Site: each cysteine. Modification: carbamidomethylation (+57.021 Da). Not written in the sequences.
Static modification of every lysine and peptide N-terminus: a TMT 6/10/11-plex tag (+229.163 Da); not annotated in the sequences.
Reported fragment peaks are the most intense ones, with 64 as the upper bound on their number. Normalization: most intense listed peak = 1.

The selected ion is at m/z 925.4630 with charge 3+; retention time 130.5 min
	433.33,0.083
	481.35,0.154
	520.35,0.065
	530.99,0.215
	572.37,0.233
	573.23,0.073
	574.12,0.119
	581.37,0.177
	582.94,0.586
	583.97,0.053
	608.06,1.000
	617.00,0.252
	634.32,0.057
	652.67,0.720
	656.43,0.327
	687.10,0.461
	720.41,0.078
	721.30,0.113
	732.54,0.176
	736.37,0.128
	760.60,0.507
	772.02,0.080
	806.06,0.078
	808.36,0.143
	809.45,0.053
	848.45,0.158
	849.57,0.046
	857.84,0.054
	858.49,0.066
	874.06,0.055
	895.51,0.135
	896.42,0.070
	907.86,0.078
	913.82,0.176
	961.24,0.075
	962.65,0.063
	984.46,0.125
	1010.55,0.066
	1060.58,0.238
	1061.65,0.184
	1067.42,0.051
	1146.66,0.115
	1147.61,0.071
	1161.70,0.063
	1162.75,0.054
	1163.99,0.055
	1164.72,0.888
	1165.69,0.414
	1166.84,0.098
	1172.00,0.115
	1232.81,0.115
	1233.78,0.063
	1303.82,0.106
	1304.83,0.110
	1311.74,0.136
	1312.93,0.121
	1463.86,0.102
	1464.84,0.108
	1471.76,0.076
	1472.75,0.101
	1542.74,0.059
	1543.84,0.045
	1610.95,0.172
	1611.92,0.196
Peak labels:
- y2, 433.33
- b6^2, 481.35
- y3, 520.35
- b7^2, 530.99
- b8^2, 581.37
- y10^2, 582.94
- b9^2, 617.00
- y4, 634.32
- b10^2, 652.67
- y11^2, 656.43
- b4, 720.41
- y5, 721.30
- b11^2, 732.54
- y12^2, 736.37
- y13^2, 772.02
- b12^2, 806.06
- y6, 808.36
- y6 M+1, 809.45
- b5, 848.45
- b5 M+1, 849.57
- y15^2, 857.84
- b14-H2O^2, 874.06
- y7, 895.51
- y7 M+1, 896.42
- y16^2, 907.86
- b16^2, 984.46
- y8, 1010.55
- b7, 1060.58
- b7 M+1, 1061.65
- y9, 1067.42
- y10-H2O, 1146.66
- b8, 1161.70
- y10, 1164.72
- y10 M+1, 1165.69
- b20^2, 1172.00
- b9, 1232.81
- b9 M+1, 1233.78
- b10, 1303.82
- y11, 1311.74
- y11 M+1, 1312.93
- b11, 1463.86
- b11 M+1, 1464.84
- y12, 1471.76
- y13, 1542.74
- y13 M+1, 1543.84
- b12, 1610.95
- b12 M+1, 1611.92
What it could be: {"FEDVQLVTAACFPGDSSSNSGK": "confident"}
Modifications: only the fixed ones
Molecular formula: C114[13C]8H190N28[15N]2O41S
Calculated monoisotopic mass: 2773.3635 Da
Precursor error: +1.3 ppm
Explained intensity: 70%
Backbone bonds with an ion: 17 of 21
Protein: Adhesin domain-containing protein (PAPYR_3723, A0ABQ8UMH5)
Residues whose order the peaks leave open: F1-V4, G21-K22

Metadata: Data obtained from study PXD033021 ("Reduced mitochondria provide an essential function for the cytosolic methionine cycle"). Sample: Paratrimastix pyriformis. Experimental condition: material: cells; tmt channels: differential centrifugation subcellular fractions (LOPIT). The proteins were cleaved with trypsin. Instrument: Orbitrap Fusion; fragmentation: CID. Fragments were measured at unit resolution, so match them within 0.5 m/z.